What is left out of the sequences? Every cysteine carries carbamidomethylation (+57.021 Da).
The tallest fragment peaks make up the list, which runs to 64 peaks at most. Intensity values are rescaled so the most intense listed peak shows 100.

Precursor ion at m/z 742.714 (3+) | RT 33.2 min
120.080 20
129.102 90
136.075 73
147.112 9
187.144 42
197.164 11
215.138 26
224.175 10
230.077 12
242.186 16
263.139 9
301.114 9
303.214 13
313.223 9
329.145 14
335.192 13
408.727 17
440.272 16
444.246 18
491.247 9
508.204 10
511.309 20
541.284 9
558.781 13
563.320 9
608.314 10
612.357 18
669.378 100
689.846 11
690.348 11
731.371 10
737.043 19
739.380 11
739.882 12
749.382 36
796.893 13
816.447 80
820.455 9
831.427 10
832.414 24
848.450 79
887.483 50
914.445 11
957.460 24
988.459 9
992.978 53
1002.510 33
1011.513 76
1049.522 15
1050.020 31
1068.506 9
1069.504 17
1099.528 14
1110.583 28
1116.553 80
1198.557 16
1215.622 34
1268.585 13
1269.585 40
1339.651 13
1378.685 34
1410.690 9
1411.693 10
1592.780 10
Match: KLASYADVYVNDAFGTAHRK, 99%
PTMs: none
Calculated mass: 2225.1229 Da
Bond coverage: 18 of 19
Observed mass: 2225.120 Da
Stretches of unproven order: S4-Y5
Assigned peaks: 120.08 -> immonium F; 129.10 -> y1-18; 136.08 -> immonium Y; 147.11 -> y1; 224.18 -> b2-18; 230.08 -> int ND; 242.19 -> b2; 263.14 -> int VY; 301.11 -> int NDA; 303.21 -> y2; 313.22 -> b3; 329.15 -> int VND; 335.19 -> y6(2+); 408.73 -> y7(2+); 440.27 -> y3; 444.25 -> y8(2+); 511.31 -> y4; 558.78 -> y10(2+); 563.32 -> b5; 608.31 -> y11(2+); 612.36 -> y5; 669.38 -> y6; 689.85 -> y12(2+); 690.35 -> y12(2+) M+1; 731.37 -> b7-18; 737.04 -> parent-17(3+); 739.38 -> y13(2+); 739.88 -> y13(2+) M+1; 749.38 -> b7; 796.89 -> y14(2+); 816.45 -> y7; 820.46 -> a8; 831.43 -> b8-17; 832.41 -> y15(2+); 848.45 -> b8; 887.48 -> y8; 957.46 -> y17(2+); 992.98 -> y18(2+); 1002.51 -> y9; 1011.51 -> b9; 1049.52 -> y19(2+); 1050.02 -> y19(2+) M+1; 1099.53 -> y10-17; 1110.58 -> b10; 1116.55 -> y10; 1215.62 -> y11; 1339.65 -> b12; 1378.69 -> y12; 1410.69 -> b13; 1411.69 -> b13 M+1; 1592.78 -> y14

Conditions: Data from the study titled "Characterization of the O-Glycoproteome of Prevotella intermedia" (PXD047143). Organism: Prevotella intermedia ATCC 25611 = DSM 20706. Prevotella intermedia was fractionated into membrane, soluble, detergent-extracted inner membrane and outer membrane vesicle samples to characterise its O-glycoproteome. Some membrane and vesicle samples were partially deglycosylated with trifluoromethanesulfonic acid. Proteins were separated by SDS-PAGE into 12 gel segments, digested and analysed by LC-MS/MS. Sample details: strain: ATCC 25611. The protease used was trypsin. Data were collected on Orbitrap Fusion Lumos.